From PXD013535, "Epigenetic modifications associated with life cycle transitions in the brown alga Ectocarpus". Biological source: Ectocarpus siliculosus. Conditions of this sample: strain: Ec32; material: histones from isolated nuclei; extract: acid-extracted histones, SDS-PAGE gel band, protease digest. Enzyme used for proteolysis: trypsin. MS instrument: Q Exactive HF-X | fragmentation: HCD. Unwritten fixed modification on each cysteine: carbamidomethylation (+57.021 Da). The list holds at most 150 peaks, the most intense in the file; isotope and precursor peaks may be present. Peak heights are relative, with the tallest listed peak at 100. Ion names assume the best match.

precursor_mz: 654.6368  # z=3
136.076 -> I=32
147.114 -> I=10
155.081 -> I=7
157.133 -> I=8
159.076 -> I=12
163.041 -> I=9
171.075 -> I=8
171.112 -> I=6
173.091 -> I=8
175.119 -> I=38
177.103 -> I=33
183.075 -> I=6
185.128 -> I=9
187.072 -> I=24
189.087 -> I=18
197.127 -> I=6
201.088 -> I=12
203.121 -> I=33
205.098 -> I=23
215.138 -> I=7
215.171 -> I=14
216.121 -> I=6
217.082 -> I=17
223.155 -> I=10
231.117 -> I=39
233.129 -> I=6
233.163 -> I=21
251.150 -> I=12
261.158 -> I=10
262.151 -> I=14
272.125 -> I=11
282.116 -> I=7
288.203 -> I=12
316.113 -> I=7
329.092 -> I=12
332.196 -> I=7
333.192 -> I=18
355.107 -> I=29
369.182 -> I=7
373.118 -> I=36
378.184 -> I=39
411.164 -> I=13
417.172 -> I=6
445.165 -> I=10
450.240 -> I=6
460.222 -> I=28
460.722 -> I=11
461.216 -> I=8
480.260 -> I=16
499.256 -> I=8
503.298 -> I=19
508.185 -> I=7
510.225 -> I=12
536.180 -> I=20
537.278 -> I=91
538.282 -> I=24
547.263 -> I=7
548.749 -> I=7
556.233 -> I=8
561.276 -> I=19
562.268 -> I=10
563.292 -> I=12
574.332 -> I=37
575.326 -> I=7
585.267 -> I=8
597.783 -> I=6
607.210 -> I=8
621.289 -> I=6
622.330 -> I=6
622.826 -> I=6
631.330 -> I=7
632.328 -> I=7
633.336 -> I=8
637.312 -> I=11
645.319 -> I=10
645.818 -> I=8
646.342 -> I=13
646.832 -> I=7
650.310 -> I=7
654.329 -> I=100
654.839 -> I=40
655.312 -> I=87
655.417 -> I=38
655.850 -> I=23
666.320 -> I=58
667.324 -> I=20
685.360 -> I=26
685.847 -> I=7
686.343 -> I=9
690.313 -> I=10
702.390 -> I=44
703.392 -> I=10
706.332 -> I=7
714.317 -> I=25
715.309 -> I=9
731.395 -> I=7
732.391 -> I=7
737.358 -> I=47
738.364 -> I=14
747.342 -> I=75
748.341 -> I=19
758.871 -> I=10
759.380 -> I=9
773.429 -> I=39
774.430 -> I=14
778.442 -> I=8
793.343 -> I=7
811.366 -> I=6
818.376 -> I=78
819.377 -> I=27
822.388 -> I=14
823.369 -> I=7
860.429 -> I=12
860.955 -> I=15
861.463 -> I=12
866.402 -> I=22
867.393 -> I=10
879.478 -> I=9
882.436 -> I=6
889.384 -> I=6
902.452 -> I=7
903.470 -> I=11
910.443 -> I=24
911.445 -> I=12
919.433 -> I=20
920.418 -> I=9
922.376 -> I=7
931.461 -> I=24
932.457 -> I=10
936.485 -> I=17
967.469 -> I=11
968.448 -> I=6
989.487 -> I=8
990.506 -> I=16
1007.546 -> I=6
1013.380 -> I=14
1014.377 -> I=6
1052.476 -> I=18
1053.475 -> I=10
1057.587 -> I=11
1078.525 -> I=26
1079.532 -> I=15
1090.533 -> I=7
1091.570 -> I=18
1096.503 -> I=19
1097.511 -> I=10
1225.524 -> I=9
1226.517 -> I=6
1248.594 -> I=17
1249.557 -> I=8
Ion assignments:
m/z 175.119: y1 +R
m/z 262.151: y2 +S
m/z 333.192: y3 +A
m/z 480.260: y4 +F
m/z 537.278: y5 +G
m/z 666.320: y6 +E
m/z 737.358: y7 +A
m/z 369.182: y7++
m/z 866.402: y8 +E
m/z 1052.476: y10 +GE
m/z 1248.594: y12 +PV
m/z 205.098: b2 +GF
m/z 714.317: b7
m/z 811.366: b8 +P
m/z 910.443: b9 +V
m/z 967.469: b10 +G
m/z 1096.503: b11 +E
m/z 548.749: b11++
m/z 177.103: a2
m/z 316.113: int. GEE
m/z 411.164: int. GSHE
m/z 538.282: y5 M+1
m/z 667.324: y6 M+1
m/z 738.364: y7 M+1
m/z 911.445: b9 M+1
m/z 1053.475: y10 M+1
m/z 1097.511: b11 M+1
Leading candidate: GFVGSHEPVGEEAEGFASR
Assignment confidence: 99%
Other candidates: none found
Modified residues: none
Chemical formula: C85H124N24O30
Monoisotopic mass: 1960.8915 Da
Backbone bonds with an ion: 13 of 18
Protein: Uncharacterized protein (Esi_0071_0036, D7G625)
Position in protein: 2056-2074
Organism: Ectocarpus siliculosus
Neutral mass: 1960.889 Da
Order taken from the database: G1-F2, V3-E7
Apparently also in the isolation window: MVFIAGEGGGAGSR (2+, m/z 654.82): b2 231.117, b3 378.184, y7 561.276, y8 690.313, y9 747.342, y10 818.376, b10 919.433, y11 931.461, y12 1078.525